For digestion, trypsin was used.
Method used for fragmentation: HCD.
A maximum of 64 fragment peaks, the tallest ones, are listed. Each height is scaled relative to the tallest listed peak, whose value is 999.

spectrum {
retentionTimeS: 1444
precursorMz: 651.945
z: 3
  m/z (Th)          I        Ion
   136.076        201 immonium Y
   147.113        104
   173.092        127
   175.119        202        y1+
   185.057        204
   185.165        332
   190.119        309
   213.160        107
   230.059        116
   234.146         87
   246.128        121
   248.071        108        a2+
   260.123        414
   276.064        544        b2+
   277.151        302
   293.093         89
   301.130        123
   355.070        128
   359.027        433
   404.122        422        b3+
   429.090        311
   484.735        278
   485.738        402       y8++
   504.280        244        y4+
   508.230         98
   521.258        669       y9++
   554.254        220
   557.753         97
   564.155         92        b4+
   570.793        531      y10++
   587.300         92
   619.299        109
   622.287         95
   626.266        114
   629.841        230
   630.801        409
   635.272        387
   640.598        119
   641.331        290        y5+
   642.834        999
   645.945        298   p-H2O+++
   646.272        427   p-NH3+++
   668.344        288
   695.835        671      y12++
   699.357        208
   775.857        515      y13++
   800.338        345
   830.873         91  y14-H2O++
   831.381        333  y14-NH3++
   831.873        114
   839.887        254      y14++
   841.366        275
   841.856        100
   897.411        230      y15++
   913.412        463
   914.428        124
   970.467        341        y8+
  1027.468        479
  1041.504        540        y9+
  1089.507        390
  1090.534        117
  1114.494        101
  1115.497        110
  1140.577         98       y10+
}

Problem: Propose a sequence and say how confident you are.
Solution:
1. C[Carbamidomethyl]DQC[Carbamidomethyl]SYVASNQHEVTR (almost certain, 99%)

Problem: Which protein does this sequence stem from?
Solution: RE1-silencing transcription factor (REST, Q13127), residues 334 to 349.

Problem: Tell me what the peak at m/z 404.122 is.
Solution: m/z 404.122 corresponds to b3+, i.e. the first 3 residues (CDQ), charge 1+.

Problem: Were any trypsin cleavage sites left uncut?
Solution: No missed cleavages.

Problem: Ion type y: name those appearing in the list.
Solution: y1, y4, y5, y8, y9, y10, y12, y13, y14 and y15.